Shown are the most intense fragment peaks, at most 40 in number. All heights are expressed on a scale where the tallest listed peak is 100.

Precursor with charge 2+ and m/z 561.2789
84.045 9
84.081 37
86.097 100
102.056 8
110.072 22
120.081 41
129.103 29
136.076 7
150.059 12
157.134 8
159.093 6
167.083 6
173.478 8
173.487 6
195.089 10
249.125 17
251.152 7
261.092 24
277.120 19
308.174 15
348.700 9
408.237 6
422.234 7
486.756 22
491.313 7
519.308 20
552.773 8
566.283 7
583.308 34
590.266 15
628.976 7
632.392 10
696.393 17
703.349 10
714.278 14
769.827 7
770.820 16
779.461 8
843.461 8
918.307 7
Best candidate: KM(+15.99)IGHIFEM (firm, 99%)
Modifications: oxidation on M2; Elemental formula: C50H80N12O13S2; Error: +2.1 ppm; Share of listed intensity explained: 75%; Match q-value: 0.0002; Source protein: NGFI-A-binding protein 1 (NAB1, Q13506); Stretches of unproven order: K1-H5
Matched peaks: 84.045 -> imm. E-18 | 84.081 -> imm. K-17 | 86.097 -> imm. L/I | 102.056 -> imm. E | 110.072 -> imm. H | 120.081 -> imm. F | 150.059 -> y1 | 195.089 -> int. GH | 249.125 -> int. FE-28 | 251.152 -> int. HI | 261.092 -> y2-18 | 277.120 -> int. FE | 308.174 -> int. IGH | 348.700 -> b6^2 | 422.234 -> b7^2 | 486.756 -> b8^2 | 519.308 -> b5-64 | 552.773 -> prec-17^2 | 566.283 -> b5-17 | 583.308 -> b5 | 632.392 -> b6-64 | 696.393 -> b6 | 779.461 -> b7-64 | 843.461 -> b7

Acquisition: Species: Homo sapiens. The sample: run type: fraction series; strain: SK-N-MC expressing HLA-A*02:01; material: cells; health: Ewing sarcoma; treatment: interferon gamma; dose: 100 IU/mL; time: 24 h; extract: HLA class I peptides (bb7.2 immunoprecipitation); fraction: 5. There was no protease digestion in this experiment. Spectra were recorded on Orbitrap Fusion using HCD fragmentation.